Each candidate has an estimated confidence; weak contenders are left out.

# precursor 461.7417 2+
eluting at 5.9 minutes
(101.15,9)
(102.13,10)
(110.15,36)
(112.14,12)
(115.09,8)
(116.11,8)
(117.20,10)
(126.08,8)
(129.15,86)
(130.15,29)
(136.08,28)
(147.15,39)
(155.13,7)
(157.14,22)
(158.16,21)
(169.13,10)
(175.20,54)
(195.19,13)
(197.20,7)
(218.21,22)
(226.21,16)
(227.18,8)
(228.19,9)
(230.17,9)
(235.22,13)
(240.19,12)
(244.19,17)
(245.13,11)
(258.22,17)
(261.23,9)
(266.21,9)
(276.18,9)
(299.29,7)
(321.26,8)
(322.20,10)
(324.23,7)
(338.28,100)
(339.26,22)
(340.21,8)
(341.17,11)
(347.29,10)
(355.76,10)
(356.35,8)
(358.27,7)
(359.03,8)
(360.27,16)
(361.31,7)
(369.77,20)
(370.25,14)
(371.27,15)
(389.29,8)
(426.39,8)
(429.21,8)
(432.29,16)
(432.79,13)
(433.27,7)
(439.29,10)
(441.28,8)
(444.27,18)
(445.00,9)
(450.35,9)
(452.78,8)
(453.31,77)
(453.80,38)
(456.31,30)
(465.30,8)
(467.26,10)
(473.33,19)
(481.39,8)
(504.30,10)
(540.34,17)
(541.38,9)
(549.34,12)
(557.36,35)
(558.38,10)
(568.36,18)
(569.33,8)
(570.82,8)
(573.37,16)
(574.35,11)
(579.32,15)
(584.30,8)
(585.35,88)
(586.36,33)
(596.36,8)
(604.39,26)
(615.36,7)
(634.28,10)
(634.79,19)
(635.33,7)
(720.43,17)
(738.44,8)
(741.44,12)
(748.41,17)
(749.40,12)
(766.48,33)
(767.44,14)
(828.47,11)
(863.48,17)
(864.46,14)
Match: RGIEEYR - 99%
PTMs: none
Theoretical neutral mass: 921.4668 Da
Error: +2.2 ppm
Share of listed intensity explained: 35%
Cleavages seen: 5 of 6
Protein's organism: Nitrosopumilus maritimus
Neutral mass: 921.469 Da
Order not shown by the fragments: G2-I3
Annotation:
129.15  a_1
136.08  Imm-Y
157.14  y_1-H2O
175.20  y_1
197.20  b_2-NH3
299.29  a_3
321.26  y_2-NH3
338.28  y_2
439.29  b_4-NH3
452.78  parent-H2O²⁺
456.31  b_4
467.26  y_3
568.36  b_5-NH3
569.33  b_5-NH3+i
579.32  y_4-NH3
585.35  b_5
586.36  b_5+i
596.36  y_4
748.41  b_6
766.48  y_6
767.44  y_6+i

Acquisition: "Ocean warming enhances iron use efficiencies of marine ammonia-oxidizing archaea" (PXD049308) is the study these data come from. Species sampled: Nitrosopumilus maritimus SCM1. Recorded for this sample: strain: SCM1; material: whole cells; medium: trace metal clean medium with 1 mM ammonia. Peptides were produced with trypsin as the protease. What were the spectra measured on? Orbitrap Fusion. Expect fragment mass errors of up to 0.5 m/z.